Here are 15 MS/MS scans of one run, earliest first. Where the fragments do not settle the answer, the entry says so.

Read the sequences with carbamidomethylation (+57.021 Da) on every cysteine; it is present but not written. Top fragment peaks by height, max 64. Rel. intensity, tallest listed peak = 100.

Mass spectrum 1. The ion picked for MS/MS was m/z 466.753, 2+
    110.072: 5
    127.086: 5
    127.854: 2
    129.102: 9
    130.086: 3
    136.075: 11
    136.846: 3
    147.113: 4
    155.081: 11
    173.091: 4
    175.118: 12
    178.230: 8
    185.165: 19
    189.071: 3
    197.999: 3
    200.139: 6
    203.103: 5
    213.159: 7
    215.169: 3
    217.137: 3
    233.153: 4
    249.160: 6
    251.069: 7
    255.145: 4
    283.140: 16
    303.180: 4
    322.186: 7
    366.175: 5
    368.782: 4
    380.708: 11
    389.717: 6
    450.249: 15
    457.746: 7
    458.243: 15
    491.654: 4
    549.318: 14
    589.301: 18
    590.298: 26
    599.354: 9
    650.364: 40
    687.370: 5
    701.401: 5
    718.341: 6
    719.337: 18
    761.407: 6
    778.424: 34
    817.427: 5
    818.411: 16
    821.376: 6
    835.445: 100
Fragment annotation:
| m/z | ion |
|---|---|
| 835.445 | y7 |
| 650.364 | y5 |
| 778.424 | y6 |
| 818.411 | y7-17 |
| 283.140 | b3 |
| 450.249 | y3 |
| 458.243 | p-17^2 |
| 549.318 | y4 |
| 175.118 | y1 |
| 155.081 | b2 |
| 380.708 | y6-18^2 |
| 457.746 | p-18^2 |
| 322.186 | y2 |
| 761.407 | y6-17 |
| 389.717 | y6^2 |
| 127.086 | a2 |
| 366.175 | b4-18 |
| 817.427 | y7-18 |
| 255.145 | a3 |
Match: PGQTVQFR
How sure: almost certain

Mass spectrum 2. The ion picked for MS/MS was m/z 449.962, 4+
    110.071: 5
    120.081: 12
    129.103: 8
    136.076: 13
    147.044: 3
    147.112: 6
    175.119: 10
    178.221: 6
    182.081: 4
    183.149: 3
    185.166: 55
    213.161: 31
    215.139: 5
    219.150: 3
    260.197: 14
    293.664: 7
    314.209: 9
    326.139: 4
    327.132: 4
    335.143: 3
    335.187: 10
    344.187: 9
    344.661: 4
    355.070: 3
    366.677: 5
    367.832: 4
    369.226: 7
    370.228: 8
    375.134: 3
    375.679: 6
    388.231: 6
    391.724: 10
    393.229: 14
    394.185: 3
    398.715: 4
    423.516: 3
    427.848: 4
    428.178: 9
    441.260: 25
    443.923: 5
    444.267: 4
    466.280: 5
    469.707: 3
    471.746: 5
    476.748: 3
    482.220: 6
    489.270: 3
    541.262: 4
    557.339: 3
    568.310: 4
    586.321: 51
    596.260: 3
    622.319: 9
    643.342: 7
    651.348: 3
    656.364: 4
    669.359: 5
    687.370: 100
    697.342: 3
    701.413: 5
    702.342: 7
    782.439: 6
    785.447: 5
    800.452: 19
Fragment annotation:
| m/z | ion |
|---|---|
| 120.081 | immonium F |
| 175.119 | y1 |
| 482.220 | y3 |
| 471.746 | b9^2 |
| 366.677 | b7^2 |
| 110.071 | immonium H |
| 596.260 | y4 |
Match: HTSAPHTPLEENFCR isolated at M+1
How sure: about even

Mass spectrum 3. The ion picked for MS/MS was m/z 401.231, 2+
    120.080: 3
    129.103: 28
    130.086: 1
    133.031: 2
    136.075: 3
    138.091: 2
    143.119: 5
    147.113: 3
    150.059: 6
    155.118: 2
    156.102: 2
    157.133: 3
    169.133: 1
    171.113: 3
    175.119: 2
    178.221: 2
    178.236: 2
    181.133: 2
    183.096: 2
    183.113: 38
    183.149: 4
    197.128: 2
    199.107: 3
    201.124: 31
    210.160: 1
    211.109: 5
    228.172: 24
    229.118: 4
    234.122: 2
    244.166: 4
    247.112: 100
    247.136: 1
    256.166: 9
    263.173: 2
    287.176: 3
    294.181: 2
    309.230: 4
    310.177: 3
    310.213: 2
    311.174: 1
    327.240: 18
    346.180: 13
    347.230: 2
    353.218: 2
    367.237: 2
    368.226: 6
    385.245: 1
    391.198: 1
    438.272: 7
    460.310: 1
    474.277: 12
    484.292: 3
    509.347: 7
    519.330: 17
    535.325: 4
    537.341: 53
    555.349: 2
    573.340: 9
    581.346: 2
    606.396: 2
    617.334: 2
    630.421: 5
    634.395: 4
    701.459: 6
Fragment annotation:
| m/z | ion |
|---|---|
| 247.112 | y2 |
| 537.341 | b5-18 |
| 201.124 | a2 |
| 228.172 | internal VK |
| 327.240 | internal VVK |
| 346.180 | y3 |
| 474.277 | y4 |
| 573.340 | y5 |
| 438.272 | b4-18 |
| 150.059 | y1 |
| 211.109 | b2-18 |
| 634.395 | b6-18 |
| 229.118 | b2 |
| 287.176 | y5^2 |
| 310.177 | b3-18 |
| 555.349 | b5 |
| 197.128 | internal VP |
| 169.133 | internal VP-28 |
Match: EVVKVPM
How sure: almost certain

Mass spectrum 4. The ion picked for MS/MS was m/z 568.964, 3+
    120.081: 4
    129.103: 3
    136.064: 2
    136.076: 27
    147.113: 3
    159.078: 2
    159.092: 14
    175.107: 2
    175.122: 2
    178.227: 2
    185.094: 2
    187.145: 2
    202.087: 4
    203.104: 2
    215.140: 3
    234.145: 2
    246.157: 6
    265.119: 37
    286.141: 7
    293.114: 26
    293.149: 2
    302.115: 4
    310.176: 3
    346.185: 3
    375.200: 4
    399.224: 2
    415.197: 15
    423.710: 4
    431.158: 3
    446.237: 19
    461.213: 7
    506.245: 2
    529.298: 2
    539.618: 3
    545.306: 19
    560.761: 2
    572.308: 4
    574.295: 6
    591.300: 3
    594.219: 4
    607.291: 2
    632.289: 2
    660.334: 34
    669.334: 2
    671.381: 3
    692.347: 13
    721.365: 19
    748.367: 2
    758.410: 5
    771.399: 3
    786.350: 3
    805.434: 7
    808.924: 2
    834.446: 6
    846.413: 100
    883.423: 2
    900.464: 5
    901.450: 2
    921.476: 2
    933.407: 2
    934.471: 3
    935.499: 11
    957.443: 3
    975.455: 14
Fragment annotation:
| m/z | ion |
|---|---|
| 692.347 | y6 |
| 805.434 | y7 |
| 771.399 | b7 |
| 934.471 | y8 |
| 591.300 | y5 |
| 147.113 | y1 |
| 129.103 | y1-18 |
| 234.145 | y2 |
| 529.298 | b5 |
| 883.423 | b8-17 |
Match: KTLDANQEITDLESK
How sure: highly likely

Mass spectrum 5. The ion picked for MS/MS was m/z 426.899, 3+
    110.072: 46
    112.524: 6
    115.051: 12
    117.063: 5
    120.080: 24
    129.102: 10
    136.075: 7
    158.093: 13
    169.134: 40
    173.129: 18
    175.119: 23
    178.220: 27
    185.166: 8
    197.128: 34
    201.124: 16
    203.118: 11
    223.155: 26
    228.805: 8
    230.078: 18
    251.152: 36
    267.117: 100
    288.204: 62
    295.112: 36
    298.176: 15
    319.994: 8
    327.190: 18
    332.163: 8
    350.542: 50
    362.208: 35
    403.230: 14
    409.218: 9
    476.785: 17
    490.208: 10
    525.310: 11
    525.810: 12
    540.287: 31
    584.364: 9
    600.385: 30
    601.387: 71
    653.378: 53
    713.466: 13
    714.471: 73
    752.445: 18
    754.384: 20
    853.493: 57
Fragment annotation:
| m/z | ion |
|---|---|
| 288.204 | y2 |
| 853.493 | y7 |
| 653.378 | y5 |
| 350.542 | y9^3 |
| 110.072 | immonium H |
| 540.287 | y4 |
| 175.119 | y1 |
| 327.190 | y5^2 |
| 230.078 | b3 |
| 752.445 | y6 |
| 476.785 | y8^2 |
| 298.176 | internal PVT |
| 403.230 | y3 |
| 158.093 | y1-17 |
| 525.810 | y9^2 M+1 |
| 115.051 | b2 |
| 525.310 | y9^2 |
Match: GGDPVTVIHDIR
How sure: almost certain

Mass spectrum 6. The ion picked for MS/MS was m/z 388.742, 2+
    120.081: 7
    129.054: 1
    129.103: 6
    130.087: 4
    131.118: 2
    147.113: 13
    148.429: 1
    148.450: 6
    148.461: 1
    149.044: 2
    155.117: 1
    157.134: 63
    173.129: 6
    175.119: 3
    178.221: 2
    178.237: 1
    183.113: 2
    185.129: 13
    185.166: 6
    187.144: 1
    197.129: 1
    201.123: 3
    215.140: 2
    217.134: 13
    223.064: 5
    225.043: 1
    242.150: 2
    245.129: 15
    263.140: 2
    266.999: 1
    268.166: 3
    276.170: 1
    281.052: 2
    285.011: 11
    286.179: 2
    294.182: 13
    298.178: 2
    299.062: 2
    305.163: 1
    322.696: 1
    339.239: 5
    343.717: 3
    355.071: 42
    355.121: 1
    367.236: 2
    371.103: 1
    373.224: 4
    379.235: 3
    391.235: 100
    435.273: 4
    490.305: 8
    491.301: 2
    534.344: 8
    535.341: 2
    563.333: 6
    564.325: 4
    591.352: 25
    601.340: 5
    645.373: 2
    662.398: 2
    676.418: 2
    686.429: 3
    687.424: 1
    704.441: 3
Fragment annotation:
| m/z | ion |
|---|---|
| 391.235 | y3 |
| 157.134 | a2 |
| 591.352 | y5 |
| 245.129 | internal PF |
| 147.113 | y1 |
| 294.182 | y2 |
| 217.134 | internal PF-28 |
| 185.129 | b2 |
| 490.305 | y4 |
| 120.081 | immonium F |
| 173.129 | internal TV-28 |
| 129.103 | y1-18 |
| 130.087 | y1-17 |
| 373.224 | y3-18 |
| 268.166 | b3-18 |
| 201.123 | internal TV |
| 379.235 | p-18^2 |
| 704.441 | y6 |
| 686.429 | y6-18 |
| 343.717 | y6-18^2 |
| 286.179 | b3 |
| 298.178 | internal TVP |
| 367.236 | b4-18 |
| 183.113 | internal TV-18 |
| 215.140 | internal LT |
| 187.144 | internal LT-28 |
| 276.170 | y2-18 |
| 197.129 | internal VP |
Match: ALTVPFK isolated at M+1
How sure: about even
Lower-ranked matches: AITVPFK isolated at M+1 - about even

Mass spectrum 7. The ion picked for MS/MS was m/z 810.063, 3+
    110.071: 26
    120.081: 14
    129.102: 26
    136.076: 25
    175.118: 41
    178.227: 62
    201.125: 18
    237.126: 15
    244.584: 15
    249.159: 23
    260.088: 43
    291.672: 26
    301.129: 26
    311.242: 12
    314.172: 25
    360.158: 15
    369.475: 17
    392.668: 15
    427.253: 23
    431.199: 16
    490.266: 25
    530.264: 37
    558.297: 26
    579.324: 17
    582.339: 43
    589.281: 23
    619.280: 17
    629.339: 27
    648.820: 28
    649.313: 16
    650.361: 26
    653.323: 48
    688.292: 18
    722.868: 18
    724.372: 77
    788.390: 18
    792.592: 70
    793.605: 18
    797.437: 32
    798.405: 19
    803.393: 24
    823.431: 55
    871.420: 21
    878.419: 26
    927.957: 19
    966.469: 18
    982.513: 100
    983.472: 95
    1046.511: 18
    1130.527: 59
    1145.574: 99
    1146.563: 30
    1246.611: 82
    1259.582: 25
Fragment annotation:
| m/z | ion |
|---|---|
| 983.472 | y8 |
| 724.372 | y6 |
| 1130.527 | y9 |
| 823.431 | y7 |
| 653.323 | y5 |
| 175.118 | y1 |
| 648.820 | b10^2 |
| 301.129 | b2 |
| 878.419 | b14-18^2 |
| 110.071 | immonium H |
| 136.076 | immonium Y |
| 490.266 | y4 |
| 1259.582 | y10 |
| 803.393 | p-18^3 |
| 237.126 | y4-17^2 |
| 120.081 | immonium F |
Match: HYLKPYYTTEFCVAYSLDR isolated at M+2
How sure: almost certain

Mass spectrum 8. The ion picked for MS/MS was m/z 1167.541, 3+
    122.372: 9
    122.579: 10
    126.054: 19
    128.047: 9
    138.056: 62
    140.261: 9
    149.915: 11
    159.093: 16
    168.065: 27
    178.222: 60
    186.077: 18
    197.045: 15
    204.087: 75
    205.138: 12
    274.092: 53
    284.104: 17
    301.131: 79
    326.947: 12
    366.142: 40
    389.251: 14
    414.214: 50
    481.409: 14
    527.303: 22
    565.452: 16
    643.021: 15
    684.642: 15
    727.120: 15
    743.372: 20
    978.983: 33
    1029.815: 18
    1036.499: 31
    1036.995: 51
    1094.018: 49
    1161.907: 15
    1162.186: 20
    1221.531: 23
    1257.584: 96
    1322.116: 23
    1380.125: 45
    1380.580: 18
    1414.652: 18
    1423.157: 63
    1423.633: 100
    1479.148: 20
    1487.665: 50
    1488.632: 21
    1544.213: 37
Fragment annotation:
| m/z | ion |
|---|---|
| 1257.584 | y21^2 |
| 301.131 | b2 |
| 1423.157 | y24^2 |
| 1036.995 | y17^2 M+1 |
| 414.214 | b3 |
| 1487.665 | y25^2 |
| 1094.018 | y18^2 |
| 1544.213 | y26^2 |
| 978.983 | y16^2 |
| 1036.499 | y17^2 |
| 1322.116 | y22^2 |
| 527.303 | b4 |
| 743.372 | b6 |
| 1479.148 | y25-17^2 |
| 1414.652 | y24-17^2 |
| 284.104 | b2-17 |
| 159.093 | immonium W |
| 389.251 | y3 |
Match: WNILESDEPTEN(deam)DAQCLTRPYYSNVDITR
How sure: highly likely

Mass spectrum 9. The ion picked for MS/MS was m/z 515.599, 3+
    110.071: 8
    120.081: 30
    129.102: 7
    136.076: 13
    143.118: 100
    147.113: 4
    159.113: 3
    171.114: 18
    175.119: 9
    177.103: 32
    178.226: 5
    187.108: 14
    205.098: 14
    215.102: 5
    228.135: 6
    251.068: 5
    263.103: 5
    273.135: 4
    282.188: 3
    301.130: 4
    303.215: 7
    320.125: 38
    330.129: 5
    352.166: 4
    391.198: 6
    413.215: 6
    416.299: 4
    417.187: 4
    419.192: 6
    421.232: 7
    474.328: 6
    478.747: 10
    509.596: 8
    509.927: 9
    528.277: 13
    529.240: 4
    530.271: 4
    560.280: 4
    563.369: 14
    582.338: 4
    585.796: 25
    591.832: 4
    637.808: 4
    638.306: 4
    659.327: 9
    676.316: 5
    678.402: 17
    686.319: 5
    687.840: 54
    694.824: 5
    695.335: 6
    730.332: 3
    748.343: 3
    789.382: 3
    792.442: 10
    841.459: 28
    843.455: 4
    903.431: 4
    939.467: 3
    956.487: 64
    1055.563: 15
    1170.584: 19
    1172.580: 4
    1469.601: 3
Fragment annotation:
| m/z | ion |
|---|---|
| 143.118 | a2 |
| 956.487 | y7 |
| 687.840 | y11^2 |
| 320.125 | internal GFD |
| 177.103 | internal GF-28 |
| 120.081 | immonium F |
| 841.459 | y6 |
| 585.796 | y9^2 |
| 1170.584 | y9 |
| 171.114 | b2 |
| 678.402 | y5 |
| 1055.563 | y8 |
| 563.369 | y4 |
| 205.098 | internal GF |
| 187.108 | internal DV-28 |
| 528.277 | y8^2 |
| 136.076 | immonium Y |
| 478.747 | y7^2 |
| 659.327 | y10^2 |
| 509.927 | p-17^3 |
| 175.119 | y1 |
| 509.596 | p-18^3 |
| 303.215 | y2 |
| 421.232 | y6^2 |
| 228.135 | b3 |
| 419.192 | internal GFDV |
| 330.129 | internal DVD |
| 215.102 | internal DV |
| 686.319 | b7-18 |
| 263.103 | internal FD |
| 416.299 | y3 |
| 939.467 | y7-17 |
| 282.188 | y4^2 |
Match: GIGFDVDYDFLKR
How sure: almost certain

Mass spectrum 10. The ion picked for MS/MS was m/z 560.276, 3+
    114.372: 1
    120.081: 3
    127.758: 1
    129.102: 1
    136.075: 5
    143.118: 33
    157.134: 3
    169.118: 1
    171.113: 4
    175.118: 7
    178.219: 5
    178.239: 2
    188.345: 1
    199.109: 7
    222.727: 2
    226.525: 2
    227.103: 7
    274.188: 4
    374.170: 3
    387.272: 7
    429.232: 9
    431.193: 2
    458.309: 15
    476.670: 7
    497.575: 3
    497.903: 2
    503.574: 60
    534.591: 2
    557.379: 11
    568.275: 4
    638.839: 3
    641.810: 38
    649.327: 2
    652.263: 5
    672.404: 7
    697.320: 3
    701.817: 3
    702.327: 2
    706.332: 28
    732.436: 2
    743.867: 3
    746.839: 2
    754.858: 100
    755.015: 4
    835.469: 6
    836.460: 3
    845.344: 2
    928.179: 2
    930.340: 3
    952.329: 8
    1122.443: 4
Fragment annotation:
| m/z | ion |
|---|---|
| 754.858 | y12^2 |
| 503.574 | y12^3 |
| 641.810 | y10^2 |
| 143.118 | a2 |
| 706.332 | y11^2 |
| 458.309 | y4 |
| 557.379 | y5 |
| 199.109 | internal PE-28 |
| 227.103 | internal PE |
| 387.272 | y3 |
| 672.404 | y6 |
| 175.118 | y1 |
| 835.469 | y7 |
| 136.075 | immonium Y |
| 171.113 | b2 |
| 274.188 | y2 |
| 1122.443 | b9 |
| 568.275 | y9^2 |
| 697.320 | y11-18^2 |
| 120.081 | immonium F |
| 374.170 | internal PEF |
Match: GIPEFYDYDVALVR plus a sodium ion in place of a proton (+21.982 Da), site not determined
How sure: highly likely

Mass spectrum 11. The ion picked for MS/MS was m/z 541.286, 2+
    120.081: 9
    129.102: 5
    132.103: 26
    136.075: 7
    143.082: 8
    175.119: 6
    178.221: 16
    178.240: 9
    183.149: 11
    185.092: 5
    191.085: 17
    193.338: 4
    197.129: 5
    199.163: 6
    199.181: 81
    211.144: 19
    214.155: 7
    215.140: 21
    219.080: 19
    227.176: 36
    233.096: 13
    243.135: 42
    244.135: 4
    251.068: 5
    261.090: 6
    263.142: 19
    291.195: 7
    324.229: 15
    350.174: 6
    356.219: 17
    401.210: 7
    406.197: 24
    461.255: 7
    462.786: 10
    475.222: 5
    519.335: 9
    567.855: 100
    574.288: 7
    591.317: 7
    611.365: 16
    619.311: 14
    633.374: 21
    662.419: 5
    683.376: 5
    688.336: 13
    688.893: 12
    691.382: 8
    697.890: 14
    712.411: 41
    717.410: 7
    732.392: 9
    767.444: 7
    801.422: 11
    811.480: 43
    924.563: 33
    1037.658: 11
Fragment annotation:
| m/z | ion |
|---|---|
| 243.135 | b2 |
| 132.103 | y1 |
| 406.197 | b3 |
| 215.140 | a2 |
| 263.142 | y2 |
| 619.311 | b6 |
| 801.422 | b8-18 |
| 732.392 | b7 |
| 136.075 | immonium Y |
| 591.317 | a6 |
| 350.174 | y3 |
Match: LEYVGGISML
How sure: almost certain

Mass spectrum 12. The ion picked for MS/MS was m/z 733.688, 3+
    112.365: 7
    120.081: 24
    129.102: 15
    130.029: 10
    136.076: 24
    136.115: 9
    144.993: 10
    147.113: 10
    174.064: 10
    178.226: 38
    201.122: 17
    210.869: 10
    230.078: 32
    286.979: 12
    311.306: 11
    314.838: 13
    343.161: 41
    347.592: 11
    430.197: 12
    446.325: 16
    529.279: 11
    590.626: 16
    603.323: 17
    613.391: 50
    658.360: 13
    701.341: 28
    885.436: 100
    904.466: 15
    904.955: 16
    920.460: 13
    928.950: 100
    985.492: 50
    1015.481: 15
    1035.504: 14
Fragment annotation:
| m/z | ion |
|---|---|
| 885.436 | y17^2 |
| 928.950 | y18^2 |
| 985.492 | y19^2 |
| 343.161 | b3 |
| 230.078 | b2 |
| 201.122 | internal LS |
| 129.102 | y1-18 |
| 430.197 | b4 |
| 147.113 | y1 |
Match: NDLSPTTVMSEGAQNIVAAMK with a sodium ion in place of a proton (+21.982 Da) (unlocalised)
How sure: about even

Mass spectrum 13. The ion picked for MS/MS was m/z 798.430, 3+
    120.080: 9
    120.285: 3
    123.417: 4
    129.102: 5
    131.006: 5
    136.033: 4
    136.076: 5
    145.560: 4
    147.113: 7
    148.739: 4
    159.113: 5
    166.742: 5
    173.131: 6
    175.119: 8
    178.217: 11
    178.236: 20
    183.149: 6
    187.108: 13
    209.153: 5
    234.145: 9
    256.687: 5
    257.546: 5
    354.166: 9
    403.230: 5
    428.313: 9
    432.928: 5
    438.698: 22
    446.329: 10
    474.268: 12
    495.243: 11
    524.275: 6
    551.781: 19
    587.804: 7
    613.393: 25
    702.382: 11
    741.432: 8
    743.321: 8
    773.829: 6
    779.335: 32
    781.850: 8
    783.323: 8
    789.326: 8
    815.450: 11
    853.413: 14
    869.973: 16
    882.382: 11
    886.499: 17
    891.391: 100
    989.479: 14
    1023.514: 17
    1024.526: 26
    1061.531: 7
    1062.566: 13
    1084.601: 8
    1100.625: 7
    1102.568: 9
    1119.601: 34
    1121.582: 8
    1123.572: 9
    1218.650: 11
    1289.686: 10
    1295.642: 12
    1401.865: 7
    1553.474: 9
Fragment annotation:
| m/z | ion |
|---|---|
| 1119.601 | y10 |
| 779.335 | b7 |
| 438.698 | b8^2 |
| 551.781 | b10^2 |
| 989.479 | b9 |
| 1062.566 | y9 |
| 495.243 | b9^2 |
| 1218.650 | y11 |
| 1289.686 | y12 |
| 1102.568 | b10 |
| 234.145 | y2 |
| 147.113 | y1 |
| 129.102 | y1-18 |
Match: HPDSDLNPLLAVGNCTLNLLSK isolated at M+2
How sure: highly likely

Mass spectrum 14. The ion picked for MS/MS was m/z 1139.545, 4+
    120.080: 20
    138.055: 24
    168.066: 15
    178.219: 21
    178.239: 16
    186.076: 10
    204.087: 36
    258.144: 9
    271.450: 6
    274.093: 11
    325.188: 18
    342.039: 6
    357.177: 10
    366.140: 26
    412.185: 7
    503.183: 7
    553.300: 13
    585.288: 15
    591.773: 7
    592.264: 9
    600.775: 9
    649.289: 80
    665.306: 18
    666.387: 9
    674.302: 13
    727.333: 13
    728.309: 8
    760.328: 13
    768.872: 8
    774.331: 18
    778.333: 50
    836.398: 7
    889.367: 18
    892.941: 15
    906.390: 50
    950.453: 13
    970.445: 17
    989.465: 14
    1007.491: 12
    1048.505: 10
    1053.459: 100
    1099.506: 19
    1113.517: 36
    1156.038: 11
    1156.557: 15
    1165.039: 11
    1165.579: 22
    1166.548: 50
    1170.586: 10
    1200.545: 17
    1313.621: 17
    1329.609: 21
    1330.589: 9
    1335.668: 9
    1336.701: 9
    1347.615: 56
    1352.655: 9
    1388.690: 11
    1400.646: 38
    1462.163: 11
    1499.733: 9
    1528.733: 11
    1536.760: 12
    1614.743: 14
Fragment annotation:
| m/z | ion |
|---|---|
| 1053.459 | y8 |
| 649.289 | y5 |
| 1347.615 | b12 |
| 1166.548 | y9 |
| 906.390 | y7 |
| 778.333 | y6 |
| 1400.646 | y11 |
| 1113.517 | y19^2 |
| 1329.609 | b12-18 |
| 120.080 | immonium F |
| 1099.506 | b10 |
| 774.331 | b7 |
| 325.188 | internal PVQ |
| 889.367 | y7-17 |
| 665.306 | b12-18^2 |
| 1313.621 | y10 |
| 1200.545 | b11 |
| 970.445 | b9 |
| 892.941 | b16^2 |
| 1156.557 | b21-17^2 |
| 585.288 | y5-64 |
| 989.465 | y8-64 |
| 1614.743 | y13 |
| 950.453 | b17^2 |
| 760.328 | y6-18 |
| 553.300 | internal PVQLD |
| 674.302 | b12^2 |
| 357.177 | internal QLD |
| 1048.505 | b19-18^2 |
| 1499.733 | y12 |
| 1330.589 | b12-17 |
| 592.264 | b11-17^2 |
| 258.144 | y2-18 |
| 600.775 | b11^2 |
| 666.387 | internal PVQLDL |
| 836.398 | b15^2 |
| 503.183 | internal EPM(ox)E |
| 591.773 | b11-18^2 |
| 412.185 | internal PQGE |
Match: EGSQEKDPVETFPVQLDLTTNPQGESLDVSFLFQEPM(ox)EEK isolated at M+1
How sure: highly likely

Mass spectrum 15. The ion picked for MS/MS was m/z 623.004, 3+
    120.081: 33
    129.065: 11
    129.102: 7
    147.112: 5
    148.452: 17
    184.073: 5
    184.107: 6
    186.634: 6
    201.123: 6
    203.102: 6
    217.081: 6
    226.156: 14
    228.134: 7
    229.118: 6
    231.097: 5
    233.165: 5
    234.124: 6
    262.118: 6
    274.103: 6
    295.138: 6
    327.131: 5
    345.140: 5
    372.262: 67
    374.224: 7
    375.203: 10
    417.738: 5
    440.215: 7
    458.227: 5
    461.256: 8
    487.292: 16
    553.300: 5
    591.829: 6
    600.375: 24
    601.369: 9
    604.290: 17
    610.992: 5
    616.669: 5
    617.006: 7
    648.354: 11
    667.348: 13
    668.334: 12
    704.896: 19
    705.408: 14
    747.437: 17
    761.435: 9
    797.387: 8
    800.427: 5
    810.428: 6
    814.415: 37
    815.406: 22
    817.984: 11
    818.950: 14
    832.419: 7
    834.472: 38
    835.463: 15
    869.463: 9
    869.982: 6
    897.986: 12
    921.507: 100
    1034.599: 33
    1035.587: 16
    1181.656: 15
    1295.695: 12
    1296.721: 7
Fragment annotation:
| m/z | ion |
|---|---|
| 921.507 | y8 |
| 372.262 | y3 |
| 834.472 | y7 |
| 814.415 | b8-18 |
| 120.081 | immonium F |
| 1034.599 | y9 |
| 600.375 | y5 |
| 815.406 | b8-17 |
| 704.896 | y12^2 |
| 747.437 | y6 |
| 487.292 | y4 |
| 1181.656 | y10 |
| 226.156 | internal PK |
| 818.950 | y14^2 |
| 667.348 | b7-18 |
| 1295.695 | y11 |
| 897.986 | y16^2 |
| 668.334 | b7-17 |
| 129.065 | b2 |
| 648.354 | y11^2 |
| 375.203 | internal LNF |
| 761.435 | y13^2 |
| 869.463 | y15^2 |
| 461.256 | y8^2 |
| 228.134 | internal LN |
| 832.419 | b8 |
| 440.215 | b5-18 |
| 617.006 | p-17^3 |
| 129.102 | y1-18 |
| 374.224 | y6^2 |
| 810.428 | y14-17^2 |
| 201.123 | internal LS |
| 229.118 | internal DL |
| 262.118 | internal NF |
| 234.124 | internal NF-28 |
| 186.634 | y3^2 |
| 217.081 | internal TD |
| 274.103 | internal GTD |
| 417.738 | y7^2 |
| 327.131 | b4-18 |
| 458.227 | b5 |
| 553.300 | b6-18 |
| 345.140 | b4 |
| 147.112 | y1 |
| 616.669 | p-18^3 |
Match: AGTDLLNFLSSFIDPKK isolated at M+1
How sure: highly likely

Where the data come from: Enzymatic digestion was performed using trypsin. Instrument used: Orbitrap Fusion Lumos. Fragmentation used: HCD.